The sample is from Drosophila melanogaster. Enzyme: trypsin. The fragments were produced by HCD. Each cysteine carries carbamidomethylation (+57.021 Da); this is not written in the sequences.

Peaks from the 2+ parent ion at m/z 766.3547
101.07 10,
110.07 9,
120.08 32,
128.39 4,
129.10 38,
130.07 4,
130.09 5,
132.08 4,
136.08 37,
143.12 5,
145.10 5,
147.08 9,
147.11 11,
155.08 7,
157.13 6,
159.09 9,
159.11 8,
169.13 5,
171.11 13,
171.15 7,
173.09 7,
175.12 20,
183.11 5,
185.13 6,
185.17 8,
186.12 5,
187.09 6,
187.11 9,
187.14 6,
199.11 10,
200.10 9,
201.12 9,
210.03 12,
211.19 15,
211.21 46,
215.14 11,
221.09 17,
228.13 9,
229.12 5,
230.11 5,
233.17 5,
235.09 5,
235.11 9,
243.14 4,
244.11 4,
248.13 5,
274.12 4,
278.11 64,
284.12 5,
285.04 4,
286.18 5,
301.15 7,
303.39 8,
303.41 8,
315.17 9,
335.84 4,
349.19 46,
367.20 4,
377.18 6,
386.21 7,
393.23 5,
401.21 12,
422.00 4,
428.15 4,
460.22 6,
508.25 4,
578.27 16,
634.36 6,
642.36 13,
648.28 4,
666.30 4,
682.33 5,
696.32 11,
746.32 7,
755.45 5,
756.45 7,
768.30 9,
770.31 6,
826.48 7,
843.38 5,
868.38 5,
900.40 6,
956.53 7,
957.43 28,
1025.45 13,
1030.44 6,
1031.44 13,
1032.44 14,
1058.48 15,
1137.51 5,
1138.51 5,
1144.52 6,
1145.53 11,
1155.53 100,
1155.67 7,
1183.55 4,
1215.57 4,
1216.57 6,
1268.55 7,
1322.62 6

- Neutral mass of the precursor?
  Using (m/z − 1.00728) × 2, the mass is 1530.695 Da.

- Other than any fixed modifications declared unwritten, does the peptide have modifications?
  No modifications to list.

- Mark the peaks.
  175.12 y1
508.25 y4
696.32 y6
843.38 y7
900.40 y8
957.43 y9
1058.48 y10
1155.53 y11
578.27 y11++
221.09 b2
278.11 b3
377.18 b4
1137.51 y11-H2O
1138.51 y11-NH3
349.19 a4
460.22 PTGGF internal
120.08 immonium F
136.08 immonium Y

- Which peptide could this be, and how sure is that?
  YGGVPTGGFGMGFER
Match confidence: 0.99